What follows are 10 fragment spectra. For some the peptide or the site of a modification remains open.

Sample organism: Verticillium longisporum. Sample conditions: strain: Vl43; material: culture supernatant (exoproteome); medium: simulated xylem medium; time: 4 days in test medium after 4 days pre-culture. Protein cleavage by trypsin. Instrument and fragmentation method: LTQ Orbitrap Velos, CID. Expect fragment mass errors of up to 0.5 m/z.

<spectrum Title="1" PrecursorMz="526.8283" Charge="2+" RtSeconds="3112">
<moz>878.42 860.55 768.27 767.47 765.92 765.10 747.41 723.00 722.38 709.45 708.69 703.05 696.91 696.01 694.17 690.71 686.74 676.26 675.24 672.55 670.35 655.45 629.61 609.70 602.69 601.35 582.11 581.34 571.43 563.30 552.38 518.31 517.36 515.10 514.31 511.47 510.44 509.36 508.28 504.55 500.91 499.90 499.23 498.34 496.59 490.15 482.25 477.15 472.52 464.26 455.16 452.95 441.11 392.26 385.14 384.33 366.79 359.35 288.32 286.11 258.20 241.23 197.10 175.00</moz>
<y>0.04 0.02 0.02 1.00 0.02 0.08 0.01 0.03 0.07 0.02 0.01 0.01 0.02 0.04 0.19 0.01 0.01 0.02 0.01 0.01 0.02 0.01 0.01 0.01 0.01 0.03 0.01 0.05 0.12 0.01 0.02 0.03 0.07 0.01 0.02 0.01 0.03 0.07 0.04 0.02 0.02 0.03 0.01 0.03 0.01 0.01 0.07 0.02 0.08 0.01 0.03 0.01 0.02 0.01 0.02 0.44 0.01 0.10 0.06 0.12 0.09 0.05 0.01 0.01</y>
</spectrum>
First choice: N(deam)GLPVVLAIR (98%)
PTMs: deamidation on N1 | Error: +2.9 ppm | Matched intensity: 69% | Measured neutral mass: 1051.642 Da
Explained peaks: 288.32 y2 | 359.35 y3 | 472.52 y4 | 571.43 y5 | 670.35 y6 | 767.47 y7 | 384.33 y7 2+ | 286.11 b3 | 482.25 b5 | 581.34 b6 | 694.17 b7 | 878.42 b9 | 676.26 b7-H2O | 258.20 a3 | 768.27 y7 isotope

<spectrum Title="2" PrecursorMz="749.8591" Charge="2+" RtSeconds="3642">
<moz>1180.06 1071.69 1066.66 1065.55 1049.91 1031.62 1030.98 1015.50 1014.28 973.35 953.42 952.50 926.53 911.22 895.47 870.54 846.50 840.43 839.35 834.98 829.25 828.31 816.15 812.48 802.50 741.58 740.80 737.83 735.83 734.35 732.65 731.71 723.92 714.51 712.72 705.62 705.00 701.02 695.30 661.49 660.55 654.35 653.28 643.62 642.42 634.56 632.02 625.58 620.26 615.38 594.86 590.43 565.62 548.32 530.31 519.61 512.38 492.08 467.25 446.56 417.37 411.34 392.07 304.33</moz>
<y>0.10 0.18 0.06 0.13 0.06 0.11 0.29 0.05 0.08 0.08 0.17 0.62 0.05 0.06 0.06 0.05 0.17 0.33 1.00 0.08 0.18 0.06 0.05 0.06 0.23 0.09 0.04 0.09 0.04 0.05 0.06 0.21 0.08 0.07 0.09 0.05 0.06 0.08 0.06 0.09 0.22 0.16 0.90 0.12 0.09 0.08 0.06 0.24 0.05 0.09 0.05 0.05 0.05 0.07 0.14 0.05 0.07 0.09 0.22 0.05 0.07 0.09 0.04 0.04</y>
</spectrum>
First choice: FGN(deam)NILWWYER (80%); FGNN(deam)ILWWYER (15%)
Too few site-determining ions to place the modification firmly.
Measured neutral mass: 1497.704 Da
Explained peaks under the best match: 304.33 y2 | 467.25 y3 | 653.28 y4 | 839.35 y5 | 952.50 y6 | 1065.55 y7 | 590.43 y8 2+ | 660.55 b6 | 846.50 b7 | 411.34 y5-H2O 2+ | 530.31 b5-NH3 | 642.42 b6-H2O | 828.31 b7-H2O | 654.35 y4 isotope | 661.49 b6 isotope | 840.43 y5 isotope | 953.42 y6 isotope | 1066.66 y7 isotope

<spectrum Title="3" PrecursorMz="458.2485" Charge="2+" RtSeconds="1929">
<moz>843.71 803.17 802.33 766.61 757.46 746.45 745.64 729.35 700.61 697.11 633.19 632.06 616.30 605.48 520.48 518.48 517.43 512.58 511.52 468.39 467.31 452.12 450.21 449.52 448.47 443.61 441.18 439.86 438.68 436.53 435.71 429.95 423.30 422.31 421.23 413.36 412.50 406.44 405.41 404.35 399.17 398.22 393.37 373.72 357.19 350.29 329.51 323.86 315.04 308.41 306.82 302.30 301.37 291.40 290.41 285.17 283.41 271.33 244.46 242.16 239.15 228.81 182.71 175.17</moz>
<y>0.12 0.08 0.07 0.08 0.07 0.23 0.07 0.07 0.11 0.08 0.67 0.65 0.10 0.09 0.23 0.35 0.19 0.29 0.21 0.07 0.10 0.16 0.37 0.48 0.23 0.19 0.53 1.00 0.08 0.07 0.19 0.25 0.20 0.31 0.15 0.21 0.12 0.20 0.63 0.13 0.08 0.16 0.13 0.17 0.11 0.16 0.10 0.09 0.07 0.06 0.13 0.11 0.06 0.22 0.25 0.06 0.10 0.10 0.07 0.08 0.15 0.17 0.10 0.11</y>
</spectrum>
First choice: LGININ(deam)DR (55%); LGIN(deam)INDR (40%)
Too few site-determining ions to place the modification firmly.
Measured neutral mass: 914.482 Da
Explained peaks under the best match: 175.17 y1 | 290.41 y2 | 405.41 y3 | 518.48 y4 | 745.64 y6 | 511.52 b5 | 449.52 p-H2O 2+ | 406.44 y3 isotope

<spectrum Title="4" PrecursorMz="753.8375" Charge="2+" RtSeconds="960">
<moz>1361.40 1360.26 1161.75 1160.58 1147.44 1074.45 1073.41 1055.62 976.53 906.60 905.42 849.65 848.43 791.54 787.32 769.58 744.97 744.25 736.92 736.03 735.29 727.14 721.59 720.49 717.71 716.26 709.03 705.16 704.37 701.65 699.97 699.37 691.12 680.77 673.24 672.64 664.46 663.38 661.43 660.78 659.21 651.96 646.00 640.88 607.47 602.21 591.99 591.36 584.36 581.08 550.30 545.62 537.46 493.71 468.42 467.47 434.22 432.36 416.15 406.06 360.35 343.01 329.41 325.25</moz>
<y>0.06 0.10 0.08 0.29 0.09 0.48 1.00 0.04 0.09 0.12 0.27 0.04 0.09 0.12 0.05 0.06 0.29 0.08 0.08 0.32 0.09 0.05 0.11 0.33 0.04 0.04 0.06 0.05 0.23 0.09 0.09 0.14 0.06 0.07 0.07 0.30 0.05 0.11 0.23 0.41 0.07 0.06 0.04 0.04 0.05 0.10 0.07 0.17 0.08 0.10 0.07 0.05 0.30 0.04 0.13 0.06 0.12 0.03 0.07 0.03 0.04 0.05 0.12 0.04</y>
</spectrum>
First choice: VSC(cam)SPAGGAGC(pam)ENVK (70%)
Measured neutral mass: 1505.660 Da
Explained peaks: 360.35 y3 | 663.38 y5 | 720.49 y6 | 791.54 y7 | 848.43 y8 | 905.42 y9 | 976.53 y10 | 1073.41 y11 | 537.46 y11 2+ | 1160.58 y12 | 581.08 y12 2+ | 660.78 y13 2+ | 704.37 y14 2+ | 434.22 b4 | 602.21 b6 | 659.21 b7 | 716.26 b8 | 787.32 b9 | 1147.44 b12 | 1055.62 y11-H2O | 416.15 b4-H2O | 584.36 b6-H2O | 744.97 p-H2O 2+ | 664.46 y5 isotope | 721.59 y6 isotope | 906.60 y9 isotope | 1074.45 y11 isotope | 1161.75 y12 isotope

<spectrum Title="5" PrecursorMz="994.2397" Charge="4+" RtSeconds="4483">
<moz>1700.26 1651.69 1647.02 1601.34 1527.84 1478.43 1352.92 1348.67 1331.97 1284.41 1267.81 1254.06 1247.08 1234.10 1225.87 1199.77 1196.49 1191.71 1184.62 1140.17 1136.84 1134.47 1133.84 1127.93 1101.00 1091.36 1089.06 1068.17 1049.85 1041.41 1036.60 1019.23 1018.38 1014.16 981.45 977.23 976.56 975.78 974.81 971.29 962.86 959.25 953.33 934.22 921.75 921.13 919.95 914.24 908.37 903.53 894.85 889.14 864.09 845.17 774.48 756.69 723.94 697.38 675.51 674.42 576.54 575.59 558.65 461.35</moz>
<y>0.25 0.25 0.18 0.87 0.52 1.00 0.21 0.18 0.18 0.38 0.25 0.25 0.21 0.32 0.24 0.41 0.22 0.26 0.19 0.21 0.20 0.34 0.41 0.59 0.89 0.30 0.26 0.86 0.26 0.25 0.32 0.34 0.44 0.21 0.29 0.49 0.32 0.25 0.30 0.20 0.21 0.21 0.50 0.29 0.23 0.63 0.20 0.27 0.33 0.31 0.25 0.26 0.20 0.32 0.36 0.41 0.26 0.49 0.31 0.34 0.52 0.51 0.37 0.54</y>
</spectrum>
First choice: LKNDILPLEYPYGTASTTGGSTSTVEGSDVFVVNGQTR (85%)
PTMs: none | Error: -7.4 ppm | Matched intensity: 33% | Measured neutral mass: 3972.930 Da
Explained peaks: 461.35 y4 | 575.59 y5 | 674.42 y6 | 1134.47 y10 | 1049.85 y21 2+ | 697.38 b6 | 1036.60 b9 | 1199.77 b10 | 845.17 b15 2+ | 1018.38 b19 2+ | 1284.41 b25 2+ | 1348.67 b26 2+ | 1478.43 b29 2+ | 1527.84 b30 2+ | 1601.34 b31 2+ | 1700.26 b33 2+ | 1225.87 b24-H2O 2+

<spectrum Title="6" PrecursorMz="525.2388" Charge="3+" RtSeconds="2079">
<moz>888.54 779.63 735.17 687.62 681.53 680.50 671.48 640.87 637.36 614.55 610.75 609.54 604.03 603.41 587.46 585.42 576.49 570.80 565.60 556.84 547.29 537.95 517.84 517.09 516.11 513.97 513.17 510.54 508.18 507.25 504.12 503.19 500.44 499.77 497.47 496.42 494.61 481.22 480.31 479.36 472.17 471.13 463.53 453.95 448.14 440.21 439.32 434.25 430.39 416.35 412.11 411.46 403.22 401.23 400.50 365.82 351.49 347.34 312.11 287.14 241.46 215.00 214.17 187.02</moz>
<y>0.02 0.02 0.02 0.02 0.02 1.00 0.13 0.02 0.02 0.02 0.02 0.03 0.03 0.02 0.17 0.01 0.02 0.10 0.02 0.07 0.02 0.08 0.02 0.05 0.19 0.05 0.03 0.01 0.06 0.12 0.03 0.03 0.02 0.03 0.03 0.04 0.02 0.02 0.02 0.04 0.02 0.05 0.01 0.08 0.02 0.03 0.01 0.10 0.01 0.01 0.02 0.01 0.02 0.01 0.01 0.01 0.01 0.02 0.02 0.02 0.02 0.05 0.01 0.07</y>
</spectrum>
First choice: N(deam)VWVDHC(cam)DLSATR (95%)
PTMs: deamidation on N1 and carbamidomethylation on C7 | Error: -2.9 ppm | Matched intensity: 52% | Measured neutral mass: 1572.695 Da
Explained peaks: 434.25 y4 | 547.29 y5 | 537.95 y9 2+ | 587.46 y10 2+ | 680.50 y11 2+ | 215.00 b2 | 570.80 b9 2+ | 671.48 y11-H2O 2+ | 187.02 a2

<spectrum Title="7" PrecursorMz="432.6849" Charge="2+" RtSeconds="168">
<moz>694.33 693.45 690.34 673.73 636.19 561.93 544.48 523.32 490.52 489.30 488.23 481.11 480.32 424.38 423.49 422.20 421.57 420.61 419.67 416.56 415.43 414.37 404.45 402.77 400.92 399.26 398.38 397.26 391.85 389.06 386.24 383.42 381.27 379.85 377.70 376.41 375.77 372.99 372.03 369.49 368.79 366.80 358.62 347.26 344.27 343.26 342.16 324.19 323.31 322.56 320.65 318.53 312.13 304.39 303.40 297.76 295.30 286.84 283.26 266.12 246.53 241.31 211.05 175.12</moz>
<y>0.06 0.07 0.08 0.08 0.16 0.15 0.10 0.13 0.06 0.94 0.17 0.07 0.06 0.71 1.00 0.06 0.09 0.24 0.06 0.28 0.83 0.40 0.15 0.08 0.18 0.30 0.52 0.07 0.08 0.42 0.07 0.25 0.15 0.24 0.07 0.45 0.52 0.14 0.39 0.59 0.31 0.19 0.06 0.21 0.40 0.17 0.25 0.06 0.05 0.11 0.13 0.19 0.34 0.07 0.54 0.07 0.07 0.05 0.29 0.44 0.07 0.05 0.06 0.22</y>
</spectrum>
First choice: GGGGM(ox)GQ(deam)QR (70%); GGGGM(ox)GQQ(deam)R (25%)
Too few site-determining ions to place the modification firmly.
Measured neutral mass: 863.355 Da
Explained peaks under the best match: 175.12 y1 | 303.40 y2 | 489.30 y4 | 636.19 y5 | 693.45 y6 | 347.26 y6 2+ | 375.77 y7 2+ | 404.45 y8 2+ | 690.34 b8 | 211.05 b4-H2O | 423.49 p-H2O 2+

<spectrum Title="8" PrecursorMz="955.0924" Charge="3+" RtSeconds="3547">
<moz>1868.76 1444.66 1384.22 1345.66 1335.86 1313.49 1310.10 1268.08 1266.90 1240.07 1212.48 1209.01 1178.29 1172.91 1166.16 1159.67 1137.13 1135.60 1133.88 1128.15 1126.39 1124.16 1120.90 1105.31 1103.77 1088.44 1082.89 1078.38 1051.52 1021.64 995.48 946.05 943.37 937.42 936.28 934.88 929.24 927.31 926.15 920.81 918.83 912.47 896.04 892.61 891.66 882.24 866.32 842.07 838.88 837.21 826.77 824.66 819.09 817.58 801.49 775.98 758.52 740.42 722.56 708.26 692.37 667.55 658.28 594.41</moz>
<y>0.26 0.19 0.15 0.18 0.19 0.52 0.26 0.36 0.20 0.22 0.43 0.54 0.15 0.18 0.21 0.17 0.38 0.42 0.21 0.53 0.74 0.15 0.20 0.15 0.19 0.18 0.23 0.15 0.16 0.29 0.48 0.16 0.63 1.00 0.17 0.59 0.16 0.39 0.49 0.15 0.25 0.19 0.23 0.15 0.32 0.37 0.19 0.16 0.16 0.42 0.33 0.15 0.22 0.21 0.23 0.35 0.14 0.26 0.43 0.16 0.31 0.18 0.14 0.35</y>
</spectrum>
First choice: SLQDFTDEFETAQNLEGTN(deam)GAFNSAR (85%)
PTMs: deamidation on N19 | Error: -0.9 ppm | Matched intensity: 41% | Measured neutral mass: 2862.255 Da
Explained peaks: 594.41 y5 | 722.56 y7 | 837.21 y8 | 995.48 y10 | 740.42 y14 2+ | 775.98 y15 2+ | 826.77 y16 2+ | 1137.13 y21 2+ | 1268.08 y23 2+ | 692.37 b6 | 936.28 b8 | 1212.48 b10 | 1313.49 b11 | 1868.76 b16 | 934.88 b16 2+ | 1135.60 b21 2+ | 1209.01 b22 2+ | 667.55 y13-H2O 2+ | 817.58 y16-H2O 2+ | 926.15 b16-H2O 2+

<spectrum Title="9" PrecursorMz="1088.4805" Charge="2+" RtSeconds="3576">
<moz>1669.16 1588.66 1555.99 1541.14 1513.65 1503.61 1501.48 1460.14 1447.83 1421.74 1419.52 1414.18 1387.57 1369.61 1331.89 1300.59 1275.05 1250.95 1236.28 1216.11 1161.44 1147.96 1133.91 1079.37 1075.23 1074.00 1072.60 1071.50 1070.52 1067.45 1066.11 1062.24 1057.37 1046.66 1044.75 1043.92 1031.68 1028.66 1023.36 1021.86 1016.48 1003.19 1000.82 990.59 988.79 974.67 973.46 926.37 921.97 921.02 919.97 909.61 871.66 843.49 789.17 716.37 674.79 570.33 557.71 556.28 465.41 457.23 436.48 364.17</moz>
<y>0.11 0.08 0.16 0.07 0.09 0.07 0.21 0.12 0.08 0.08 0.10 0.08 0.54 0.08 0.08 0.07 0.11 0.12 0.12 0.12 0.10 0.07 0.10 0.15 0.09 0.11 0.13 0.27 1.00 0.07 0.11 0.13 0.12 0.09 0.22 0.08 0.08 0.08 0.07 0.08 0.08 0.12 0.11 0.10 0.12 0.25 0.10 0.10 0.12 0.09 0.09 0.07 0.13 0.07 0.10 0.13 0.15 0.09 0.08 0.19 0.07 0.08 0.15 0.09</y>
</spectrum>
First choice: Q(-nh3)FSSEINPEGGDFDYAAAFK (20%); QFSSEIN(-nh3)PEGGDFDYAAAFK (5%)
Too few site-determining ions to place the modification firmly.
Measured neutral mass: 2174.946 Da
Explained peaks under the best match: 436.48 y4 | 1161.44 y11 | 1387.57 y13 | 1501.48 y14 | 789.17 b7 | 1369.61 y13-H2O | 1079.37 p-H2O 2+

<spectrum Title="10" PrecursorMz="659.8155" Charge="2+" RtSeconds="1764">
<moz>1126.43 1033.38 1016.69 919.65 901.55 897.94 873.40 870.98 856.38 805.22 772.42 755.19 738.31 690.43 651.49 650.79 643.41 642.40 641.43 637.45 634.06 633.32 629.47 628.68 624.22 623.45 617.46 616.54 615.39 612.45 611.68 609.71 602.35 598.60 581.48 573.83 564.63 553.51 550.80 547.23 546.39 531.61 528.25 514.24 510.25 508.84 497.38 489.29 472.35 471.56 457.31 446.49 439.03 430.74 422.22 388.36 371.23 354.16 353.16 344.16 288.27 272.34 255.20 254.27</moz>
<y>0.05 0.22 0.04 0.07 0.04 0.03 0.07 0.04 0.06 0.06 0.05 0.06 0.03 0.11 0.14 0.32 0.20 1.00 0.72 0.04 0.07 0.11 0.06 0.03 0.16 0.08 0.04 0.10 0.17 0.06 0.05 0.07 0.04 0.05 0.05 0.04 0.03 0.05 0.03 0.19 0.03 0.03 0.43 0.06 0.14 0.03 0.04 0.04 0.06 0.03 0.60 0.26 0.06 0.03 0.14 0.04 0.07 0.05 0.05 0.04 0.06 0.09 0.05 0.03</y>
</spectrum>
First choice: not identified
Measured neutral mass: 1317.616 Da